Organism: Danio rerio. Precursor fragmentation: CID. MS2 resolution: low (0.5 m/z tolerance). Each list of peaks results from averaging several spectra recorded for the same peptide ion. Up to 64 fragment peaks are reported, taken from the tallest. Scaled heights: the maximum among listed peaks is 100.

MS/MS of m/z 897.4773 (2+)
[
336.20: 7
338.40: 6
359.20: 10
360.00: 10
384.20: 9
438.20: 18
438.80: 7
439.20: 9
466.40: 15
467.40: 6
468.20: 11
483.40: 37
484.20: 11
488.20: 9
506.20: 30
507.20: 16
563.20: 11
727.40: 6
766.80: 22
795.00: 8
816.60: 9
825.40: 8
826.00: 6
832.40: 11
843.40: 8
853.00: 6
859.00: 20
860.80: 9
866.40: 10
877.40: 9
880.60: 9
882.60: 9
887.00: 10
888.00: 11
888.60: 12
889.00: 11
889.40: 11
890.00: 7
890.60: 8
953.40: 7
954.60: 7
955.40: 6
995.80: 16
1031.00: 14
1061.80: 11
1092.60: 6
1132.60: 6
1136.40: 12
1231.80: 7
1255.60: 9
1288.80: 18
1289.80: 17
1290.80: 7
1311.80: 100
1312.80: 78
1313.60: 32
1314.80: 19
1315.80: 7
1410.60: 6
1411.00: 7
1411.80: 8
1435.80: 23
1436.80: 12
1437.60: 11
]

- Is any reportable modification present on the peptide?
  No, none to report.

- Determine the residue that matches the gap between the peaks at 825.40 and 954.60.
  The observed gap, 129.20, agrees with the residue mass of glutamate (E), 129.04.

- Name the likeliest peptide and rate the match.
  GVNLVPFLEYVGFPDK (almost certain, 99%)

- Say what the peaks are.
  359.20 (y3) | 384.20 (b4) | 466.40 (b5-NH3) | 467.40 (b5-NH3 13C) | 483.40 (b5) | 484.20 (b5 13C) | 506.20 (y4) | 563.20 (y5) | 727.40 (b7) | 825.40 (y7) | 888.60 (precursor-H2O²⁺) | 954.60 (y8) | 1132.60 (b10) | 1231.80 (b11) | 1288.80 (b12) | 1289.80 (b12 13C) | 1311.80 (y11) | 1312.80 (y11 13C) | 1411.00 (y12) | 1435.80 (b13) | 1436.80 (b13 13C)

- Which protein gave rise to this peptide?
  Uncharacterized protein C18orf19 homolog A (si:ch211-105d11.2, Q1MTD4), residues 118 to 133.

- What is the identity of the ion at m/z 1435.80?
  m/z 1435.80 is b13: the first 13 residues (GVNLVPFLEYVGF), charge 1+.

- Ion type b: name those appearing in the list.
  b4, b5, b7, b10, b11, b12 and b13.

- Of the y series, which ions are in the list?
  y3, y4, y5, y7, y8, y11 and y12.